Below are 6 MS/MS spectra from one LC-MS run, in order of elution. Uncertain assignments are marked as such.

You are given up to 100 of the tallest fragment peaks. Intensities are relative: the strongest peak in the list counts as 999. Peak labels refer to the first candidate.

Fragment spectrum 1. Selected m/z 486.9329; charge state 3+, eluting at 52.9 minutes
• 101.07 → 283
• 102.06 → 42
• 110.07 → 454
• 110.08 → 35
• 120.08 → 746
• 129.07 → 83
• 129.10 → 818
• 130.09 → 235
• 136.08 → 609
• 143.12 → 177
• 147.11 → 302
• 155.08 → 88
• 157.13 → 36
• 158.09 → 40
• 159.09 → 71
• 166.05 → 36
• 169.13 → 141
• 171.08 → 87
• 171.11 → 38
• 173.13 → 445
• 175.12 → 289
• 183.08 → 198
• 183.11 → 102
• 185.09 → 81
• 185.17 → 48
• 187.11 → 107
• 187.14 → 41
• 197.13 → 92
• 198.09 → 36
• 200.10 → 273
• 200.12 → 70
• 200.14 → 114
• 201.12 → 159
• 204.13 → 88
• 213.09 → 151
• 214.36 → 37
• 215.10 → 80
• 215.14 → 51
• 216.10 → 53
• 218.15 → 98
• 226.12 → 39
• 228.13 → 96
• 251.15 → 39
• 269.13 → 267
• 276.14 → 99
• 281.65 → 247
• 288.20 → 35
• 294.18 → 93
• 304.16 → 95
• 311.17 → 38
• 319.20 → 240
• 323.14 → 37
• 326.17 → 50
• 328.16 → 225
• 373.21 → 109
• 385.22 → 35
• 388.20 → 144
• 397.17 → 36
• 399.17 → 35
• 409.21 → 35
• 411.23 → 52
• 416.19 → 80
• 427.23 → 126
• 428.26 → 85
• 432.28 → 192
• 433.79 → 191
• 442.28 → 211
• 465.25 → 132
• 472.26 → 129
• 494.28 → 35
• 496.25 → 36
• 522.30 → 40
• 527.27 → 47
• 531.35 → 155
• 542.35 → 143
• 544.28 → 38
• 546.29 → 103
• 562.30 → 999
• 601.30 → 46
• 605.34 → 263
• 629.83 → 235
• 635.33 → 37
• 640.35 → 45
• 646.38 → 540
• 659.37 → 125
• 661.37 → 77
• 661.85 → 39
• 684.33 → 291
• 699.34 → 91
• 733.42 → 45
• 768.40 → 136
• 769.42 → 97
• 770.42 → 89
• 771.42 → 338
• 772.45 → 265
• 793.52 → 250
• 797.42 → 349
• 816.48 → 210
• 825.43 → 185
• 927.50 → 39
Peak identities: 147.11 is y1, 218.15 is y2, 319.20 is y3, 432.28 is y4, 531.35 is y5, 646.38 is y6, 816.48 is y8, 200.10 is b2, 328.16 is b3, 427.23 is b4, 699.34 is b7, 129.10 is y1-H2O, 130.09 is y1-NH3, 200.14 is y2-H2O, 201.12 is y2-NH3, 183.08 is b2-NH3, 496.25 is b5-H2O, 101.07 is immonium Q
Likeliest peptide: AQQVSQGLDVLTAK as its M+1 isotope 0.60 or AQQVSQ(+0.98)GLDVLTAK 0.30
Taxon: Homo sapiens | Measured neutral mass: 1457.777 Da (M+1 peak)

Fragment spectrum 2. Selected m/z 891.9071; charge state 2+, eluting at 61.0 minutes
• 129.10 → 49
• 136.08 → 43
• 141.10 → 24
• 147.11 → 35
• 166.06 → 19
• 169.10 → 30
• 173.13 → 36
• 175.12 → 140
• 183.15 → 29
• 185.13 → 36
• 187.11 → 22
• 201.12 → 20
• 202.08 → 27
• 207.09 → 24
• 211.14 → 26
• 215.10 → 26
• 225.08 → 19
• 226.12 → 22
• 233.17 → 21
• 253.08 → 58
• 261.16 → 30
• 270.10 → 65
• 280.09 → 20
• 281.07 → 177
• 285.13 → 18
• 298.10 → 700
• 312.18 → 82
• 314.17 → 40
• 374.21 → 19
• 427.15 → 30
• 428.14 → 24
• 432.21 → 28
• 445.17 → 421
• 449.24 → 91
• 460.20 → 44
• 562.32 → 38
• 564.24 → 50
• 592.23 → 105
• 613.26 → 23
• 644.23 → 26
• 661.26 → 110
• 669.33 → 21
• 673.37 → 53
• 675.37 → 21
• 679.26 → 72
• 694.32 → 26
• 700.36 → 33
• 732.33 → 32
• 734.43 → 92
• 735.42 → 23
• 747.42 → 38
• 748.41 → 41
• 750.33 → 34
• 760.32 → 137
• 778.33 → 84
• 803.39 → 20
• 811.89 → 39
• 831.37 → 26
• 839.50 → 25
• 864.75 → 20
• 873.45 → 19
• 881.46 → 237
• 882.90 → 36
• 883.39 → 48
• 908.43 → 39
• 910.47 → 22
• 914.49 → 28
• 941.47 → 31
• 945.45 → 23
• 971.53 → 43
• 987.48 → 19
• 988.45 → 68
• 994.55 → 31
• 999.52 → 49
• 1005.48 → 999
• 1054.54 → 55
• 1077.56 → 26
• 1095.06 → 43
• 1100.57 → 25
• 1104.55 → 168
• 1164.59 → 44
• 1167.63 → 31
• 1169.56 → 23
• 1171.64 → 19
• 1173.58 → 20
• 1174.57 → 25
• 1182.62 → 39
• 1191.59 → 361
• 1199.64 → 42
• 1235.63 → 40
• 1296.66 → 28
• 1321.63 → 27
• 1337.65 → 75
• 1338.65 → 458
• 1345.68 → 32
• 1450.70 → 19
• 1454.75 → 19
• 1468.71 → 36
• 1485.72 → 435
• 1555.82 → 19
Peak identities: 175.12 is y1, 312.18 is y2, 449.24 is y3, 562.32 is y4, 908.43 is y6, 1005.48 is y7, 1104.55 is y8, 1191.59 is y9, 1338.65 is y10, 1485.72 is y11, 811.89 is y12++, 298.10 is b2, 445.17 is b3, 592.23 is b4, 679.26 is b5, 778.33 is b6, 432.21 is y3-NH3, 988.45 is y7-NH3, 1173.58 is y9-H2O, 1174.57 is y9-NH3, 1321.63 is y10-NH3, 1468.71 is y11-NH3, 280.09 is b2-H2O, 427.15 is b3-H2O, 661.26 is b5-H2O, 760.32 is b6-H2O, 270.10 is a2, 564.24 is a4, 882.90 is precursor-H2O++, 883.39 is precursor-NH3++, 169.10 is int(SV-H2O), 187.11 is int(SV), 285.13 is int(HF), 460.20 is int(C(+57.02)WL), 694.32 is int(PC(+57.02)WLH), 831.37 is int(PC(+57.02)WLHH)
Likeliest peptide: C(+57.02)HFFSVPC(+57.02)WLHHR 0.99
Formula: C82H111N25O17S2 | Theoretical neutral mass: 1781.8031 Da | Mass error: -1.9 ppm | Explained intensity: 68% | Taxon: Homo sapiens | Measured neutral mass: 1781.800 Da

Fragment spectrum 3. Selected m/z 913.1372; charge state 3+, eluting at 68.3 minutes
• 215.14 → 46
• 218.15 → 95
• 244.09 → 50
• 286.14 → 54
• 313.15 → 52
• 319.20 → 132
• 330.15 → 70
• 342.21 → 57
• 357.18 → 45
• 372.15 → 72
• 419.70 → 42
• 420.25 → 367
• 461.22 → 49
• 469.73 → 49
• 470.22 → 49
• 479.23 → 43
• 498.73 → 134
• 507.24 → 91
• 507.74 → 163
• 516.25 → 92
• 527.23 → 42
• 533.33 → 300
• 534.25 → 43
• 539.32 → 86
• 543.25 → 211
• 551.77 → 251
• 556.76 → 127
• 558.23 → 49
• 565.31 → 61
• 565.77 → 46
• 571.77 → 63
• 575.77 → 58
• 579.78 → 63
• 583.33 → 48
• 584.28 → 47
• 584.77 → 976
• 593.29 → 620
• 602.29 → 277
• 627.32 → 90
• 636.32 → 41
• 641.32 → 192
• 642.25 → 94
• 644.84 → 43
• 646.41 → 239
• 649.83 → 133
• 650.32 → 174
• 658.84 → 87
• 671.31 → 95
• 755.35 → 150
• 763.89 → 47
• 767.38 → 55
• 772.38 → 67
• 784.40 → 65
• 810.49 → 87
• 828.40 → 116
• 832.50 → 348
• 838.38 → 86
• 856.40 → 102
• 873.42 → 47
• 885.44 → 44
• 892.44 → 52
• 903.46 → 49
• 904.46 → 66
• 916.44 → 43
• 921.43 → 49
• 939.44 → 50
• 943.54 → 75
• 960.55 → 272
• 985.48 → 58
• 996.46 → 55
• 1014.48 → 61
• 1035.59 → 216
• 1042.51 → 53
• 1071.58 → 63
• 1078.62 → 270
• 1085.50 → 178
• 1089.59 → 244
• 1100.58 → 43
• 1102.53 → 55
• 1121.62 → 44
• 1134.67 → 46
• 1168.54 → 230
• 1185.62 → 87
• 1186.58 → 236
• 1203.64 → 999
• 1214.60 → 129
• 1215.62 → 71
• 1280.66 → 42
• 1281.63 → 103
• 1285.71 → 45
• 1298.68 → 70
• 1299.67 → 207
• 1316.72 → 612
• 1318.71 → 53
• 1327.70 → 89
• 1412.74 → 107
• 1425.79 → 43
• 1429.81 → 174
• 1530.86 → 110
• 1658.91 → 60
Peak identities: 218.15 is y2, 319.20 is y3, 420.25 is y4, 533.33 is y5, 646.41 is y6, 832.50 is y7, 960.55 is y8, 1089.59 is y9, 1203.64 is y10, 1316.72 is y11, 1429.81 is y12, 1530.86 is y13, 1658.91 is y15, 1071.58 is y9-H2O, 357.18 is int(INE), 372.15 is int(NEQ), 558.23 is int(NEQW)
Likeliest peptide: (+42.01)-M(+15.99)VSHHNLTTGATLINEQWLLTTAK 0.99
Formula: C120H193N33O38S | Theoretical neutral mass: 2736.3905 Da | Mass error: -0.3 ppm | Explained intensity: 32% | Measured neutral mass: 2736.390 Da

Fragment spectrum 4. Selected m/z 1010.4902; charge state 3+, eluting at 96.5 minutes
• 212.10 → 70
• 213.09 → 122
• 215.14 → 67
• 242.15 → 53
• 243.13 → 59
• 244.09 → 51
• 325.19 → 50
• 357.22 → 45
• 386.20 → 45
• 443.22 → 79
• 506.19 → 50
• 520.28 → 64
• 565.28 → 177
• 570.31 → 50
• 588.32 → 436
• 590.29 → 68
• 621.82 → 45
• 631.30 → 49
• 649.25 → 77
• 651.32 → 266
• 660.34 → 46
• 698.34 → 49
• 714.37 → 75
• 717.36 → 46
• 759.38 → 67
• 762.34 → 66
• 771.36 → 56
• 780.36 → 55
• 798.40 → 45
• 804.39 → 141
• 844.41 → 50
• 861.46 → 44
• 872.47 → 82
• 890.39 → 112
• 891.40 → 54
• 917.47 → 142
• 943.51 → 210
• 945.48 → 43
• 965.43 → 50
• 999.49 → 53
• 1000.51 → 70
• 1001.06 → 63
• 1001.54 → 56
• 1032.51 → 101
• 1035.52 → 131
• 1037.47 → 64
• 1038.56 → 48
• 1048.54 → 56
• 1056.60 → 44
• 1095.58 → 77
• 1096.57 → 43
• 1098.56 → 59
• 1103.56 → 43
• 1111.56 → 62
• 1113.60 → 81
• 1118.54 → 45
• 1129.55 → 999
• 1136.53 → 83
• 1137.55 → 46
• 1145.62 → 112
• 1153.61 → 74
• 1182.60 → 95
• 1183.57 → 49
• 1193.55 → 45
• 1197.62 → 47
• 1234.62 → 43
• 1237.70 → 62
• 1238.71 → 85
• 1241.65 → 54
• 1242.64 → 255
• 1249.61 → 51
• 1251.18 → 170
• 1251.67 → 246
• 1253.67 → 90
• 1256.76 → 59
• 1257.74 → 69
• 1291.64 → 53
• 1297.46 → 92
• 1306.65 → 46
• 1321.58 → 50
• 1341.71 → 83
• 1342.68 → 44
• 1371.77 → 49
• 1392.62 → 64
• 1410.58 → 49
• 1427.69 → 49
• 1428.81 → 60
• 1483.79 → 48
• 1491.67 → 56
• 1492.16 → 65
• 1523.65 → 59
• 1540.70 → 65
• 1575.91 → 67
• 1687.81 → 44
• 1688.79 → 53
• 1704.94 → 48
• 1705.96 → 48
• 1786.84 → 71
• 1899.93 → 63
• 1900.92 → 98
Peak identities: 588.32 is y5, 717.36 is y6, 804.39 is y7, 917.47 is y8, 1032.51 is y9, 1129.55 is y10, 565.28 is y10++, 1242.64 is y11, 621.82 is y11++, 1341.71 is y12, 357.22 is b3, 520.28 is b4, 651.32 is b5, 1035.52 is b9, 1540.70 is b13, 1786.84 is b15, 1899.93 is b16, 570.31 is y5-H2O, 762.34 is b13-NH3++, 213.09 is int(PD), 244.09 is int(QD), 506.19 is int(FQDD), 660.34 is int(PSSIFQ), 1900.92 is b16 iso1
Likeliest peptide: KEVYMPSSIFQDDFVIPDISEPGTWK as its M+1 isotope 0.90
Formula: C140H206N30O43S | Theoretical neutral mass: 3027.4576 Da | Explained intensity: 42% | Measured neutral mass: 3028.449 Da (M+1 peak)

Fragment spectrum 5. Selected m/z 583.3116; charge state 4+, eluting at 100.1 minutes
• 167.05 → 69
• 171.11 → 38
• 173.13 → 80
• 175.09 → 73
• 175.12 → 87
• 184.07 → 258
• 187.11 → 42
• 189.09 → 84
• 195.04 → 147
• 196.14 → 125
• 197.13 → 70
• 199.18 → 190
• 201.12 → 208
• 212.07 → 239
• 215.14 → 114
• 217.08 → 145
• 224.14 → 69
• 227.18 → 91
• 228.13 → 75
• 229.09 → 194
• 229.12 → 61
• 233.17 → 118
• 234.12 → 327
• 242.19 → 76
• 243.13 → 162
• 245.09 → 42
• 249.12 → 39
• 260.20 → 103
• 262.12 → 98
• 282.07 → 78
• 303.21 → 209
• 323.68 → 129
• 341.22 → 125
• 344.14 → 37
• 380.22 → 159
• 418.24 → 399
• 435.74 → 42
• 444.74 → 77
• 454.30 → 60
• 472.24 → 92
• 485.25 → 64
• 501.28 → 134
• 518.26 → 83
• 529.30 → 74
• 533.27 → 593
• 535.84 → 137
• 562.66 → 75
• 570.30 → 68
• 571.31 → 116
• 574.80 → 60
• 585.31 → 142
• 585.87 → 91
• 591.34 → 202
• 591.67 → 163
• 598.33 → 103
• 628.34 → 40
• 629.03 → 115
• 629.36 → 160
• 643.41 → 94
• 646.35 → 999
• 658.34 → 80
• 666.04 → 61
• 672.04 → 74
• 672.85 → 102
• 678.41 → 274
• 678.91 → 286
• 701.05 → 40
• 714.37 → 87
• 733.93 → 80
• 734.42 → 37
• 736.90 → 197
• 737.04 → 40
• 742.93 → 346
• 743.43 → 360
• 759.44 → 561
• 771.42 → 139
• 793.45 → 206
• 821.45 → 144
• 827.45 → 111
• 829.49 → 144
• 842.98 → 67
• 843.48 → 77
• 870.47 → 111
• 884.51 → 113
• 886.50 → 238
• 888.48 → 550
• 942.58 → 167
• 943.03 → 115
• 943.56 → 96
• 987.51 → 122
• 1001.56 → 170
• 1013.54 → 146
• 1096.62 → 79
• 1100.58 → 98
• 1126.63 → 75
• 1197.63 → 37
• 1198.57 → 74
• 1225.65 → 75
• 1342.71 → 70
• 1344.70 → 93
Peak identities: 303.21 is y2, 418.24 is y3, 533.27 is y4, 646.35 is y5, 323.68 is y5++, 759.44 is y6, 380.22 is y6++, 888.48 is y7, 444.74 is y7++, 1001.56 is y8, 501.28 is y8++, 1344.70 is y11, 672.85 is y11++, 736.90 is y12++, 793.45 is y13++, 529.30 is y13+++, 842.98 is y14++, 886.50 is y15++, 943.03 is y16++, 629.03 is y16+++, 672.04 is y17+++, 701.05 is y18+++, 229.09 is b2, 628.34 is y5-H2O, 870.47 is y7-H2O, 435.74 is y7-H2O++, 212.07 is b2-NH3, 1198.57 is b11-NH3, 173.13 is int(LS-CO), 187.11 is int(SV), 189.09 is int(SE-CO), 199.18 is int(IL-CO), 201.12 is int(LS), 215.14 is int(EL-CO), 217.08 is int(SE), 227.18 is int(IL), 229.12 is int(DI), 242.19 is int(LK), 243.13 is int(EL), 344.14 is int(DDI), 472.24 is int(LKDD), 629.36 is y16+++ iso1, 843.48 is y14++ iso1
Likeliest peptide: NNSELSVLKDDILEILDDRK as its M+1 isotope 0.90
Formula: C99H169N27O37 | Theoretical neutral mass: 2328.2173 Da | Explained intensity: 53% | Taxon: Homo sapiens | Measured neutral mass: 2329.217 Da (M+1 peak)

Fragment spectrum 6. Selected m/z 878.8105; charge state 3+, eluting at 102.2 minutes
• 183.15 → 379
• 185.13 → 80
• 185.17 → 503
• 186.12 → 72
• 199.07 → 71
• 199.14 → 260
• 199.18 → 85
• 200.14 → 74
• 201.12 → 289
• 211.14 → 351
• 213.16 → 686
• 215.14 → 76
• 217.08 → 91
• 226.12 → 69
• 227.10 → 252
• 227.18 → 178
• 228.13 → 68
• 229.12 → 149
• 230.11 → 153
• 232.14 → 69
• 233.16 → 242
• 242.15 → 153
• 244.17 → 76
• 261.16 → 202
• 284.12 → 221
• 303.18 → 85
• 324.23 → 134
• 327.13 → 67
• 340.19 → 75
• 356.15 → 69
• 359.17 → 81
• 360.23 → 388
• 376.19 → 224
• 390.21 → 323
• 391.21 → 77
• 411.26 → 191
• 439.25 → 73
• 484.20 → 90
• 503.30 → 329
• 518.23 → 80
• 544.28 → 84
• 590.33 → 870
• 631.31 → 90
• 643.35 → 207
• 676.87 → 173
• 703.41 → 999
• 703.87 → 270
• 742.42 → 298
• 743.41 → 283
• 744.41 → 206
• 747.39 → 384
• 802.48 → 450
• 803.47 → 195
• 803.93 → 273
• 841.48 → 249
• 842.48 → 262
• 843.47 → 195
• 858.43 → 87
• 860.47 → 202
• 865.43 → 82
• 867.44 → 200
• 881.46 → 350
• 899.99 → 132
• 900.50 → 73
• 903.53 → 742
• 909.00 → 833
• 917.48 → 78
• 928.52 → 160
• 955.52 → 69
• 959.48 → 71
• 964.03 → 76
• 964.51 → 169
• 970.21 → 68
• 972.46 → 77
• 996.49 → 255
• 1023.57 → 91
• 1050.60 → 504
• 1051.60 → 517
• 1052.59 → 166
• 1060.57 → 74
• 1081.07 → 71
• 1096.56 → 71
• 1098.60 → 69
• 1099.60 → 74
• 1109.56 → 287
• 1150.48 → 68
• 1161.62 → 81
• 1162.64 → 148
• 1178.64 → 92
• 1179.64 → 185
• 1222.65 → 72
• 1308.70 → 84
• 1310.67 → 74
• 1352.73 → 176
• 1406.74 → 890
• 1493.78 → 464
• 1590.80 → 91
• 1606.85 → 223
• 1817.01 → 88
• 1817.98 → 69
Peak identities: 518.23 is y4, 631.31 is y5, 744.41 is y6, 881.46 is y7, 996.49 is y8, 1109.56 is y9, 1222.65 is y10, 1406.74 is y12, 703.87 is y12++, 1493.78 is y13, 747.39 is y13++, 1606.85 is y14, 803.93 is y14++, 860.47 is y15++, 1817.01 is y16, 909.00 is y16++, 1023.57 is y18++, 1081.07 is y19++, 213.16 is b2, 360.23 is b3, 899.99 is y16-H2O++, 900.50 is y16-NH3++, 964.03 is y17-H2O++, 964.51 is y17-NH3++, 185.17 is a2, 324.23 is int(PIL), 376.19 is int(FLD), 411.26 is int(PILS)
Likeliest peptide: IVFLDTQPILSPSILDHLINNDR as its M+1 isotope 0.75 or IVFLDTQ(+0.98)PILSPSILDHLINNDR 0.15
Either deamidation, or the instrument picked a heavier isotope.
Taxon: Homo sapiens | Measured neutral mass: 2633.410 Da (M+1 peak)

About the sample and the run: The material is from Homo sapiens. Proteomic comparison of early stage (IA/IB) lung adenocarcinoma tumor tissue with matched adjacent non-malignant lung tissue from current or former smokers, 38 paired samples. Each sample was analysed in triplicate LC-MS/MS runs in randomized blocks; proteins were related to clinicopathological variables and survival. Protein cleavage by trypsin. Ions fragmented via HCD.